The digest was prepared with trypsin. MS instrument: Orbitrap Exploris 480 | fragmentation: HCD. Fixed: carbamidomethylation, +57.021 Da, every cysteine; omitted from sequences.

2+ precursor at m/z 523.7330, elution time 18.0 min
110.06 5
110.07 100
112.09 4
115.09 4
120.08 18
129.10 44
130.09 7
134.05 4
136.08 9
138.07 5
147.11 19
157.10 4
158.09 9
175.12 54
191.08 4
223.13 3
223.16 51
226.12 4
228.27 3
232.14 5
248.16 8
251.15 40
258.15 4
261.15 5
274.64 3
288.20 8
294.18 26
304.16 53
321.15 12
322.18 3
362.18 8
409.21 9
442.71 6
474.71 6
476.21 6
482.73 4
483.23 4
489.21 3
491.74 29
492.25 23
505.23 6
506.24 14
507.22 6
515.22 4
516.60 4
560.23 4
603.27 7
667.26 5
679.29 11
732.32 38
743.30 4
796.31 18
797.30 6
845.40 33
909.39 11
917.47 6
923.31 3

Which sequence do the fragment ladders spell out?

Precursor (2+) at m/z 523.7330: neutral mass 1045.451 Da.

y series (read from the C-terminus; start 19.018, water plus a proton):
y1 175.12: +156.10 = R
y2 304.16: +129.04 = E
y 667.26: +363.10 = a gap (residues unknown)
y 796.31: +129.05 = E
y 909.39: +113.08 = L/I
Difference between MH+ and the last y ion: 137.07 = H

b ladder from the N-terminus, baseline proton = 1.007:
b2 251.15: +250.14 = a gap (could be H + L/I, in either order)
b 743.30: +492.15 = a gap (residues unknown)
MH+ minus water minus the last b ion: 285.15 = a gap (could be E + R, or V + W, in either order)

Result: HLE{363.10}ER, incomplete where a mass is shown. Each L may be isoleucine.

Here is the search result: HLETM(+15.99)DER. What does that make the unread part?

363.10 = TM(+15.99)D (calculated 363.110)
Total: 1045.450 Da calculated, 1045.451 Da from the precursor.

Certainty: near certain
Fragment matches: {"imm. H": 110.07, "imm. R-NH3": 112.09, "y1-NH3": 158.09, "y1": 175.12, "a2": 223.16, "b2": 251.15, "y2": 304.16, "b3-H2O": 362.18, "precursor-CH4SO 2+": 491.74, "precursor-NH3 2+": 515.22, "y5-CH4SO": 603.27, "y5": 667.26, "y6-CH4SO": 732.32, "b6": 743.30, "y6": 796.31, "y7-CH4SO": 845.40, "y7": 909.39}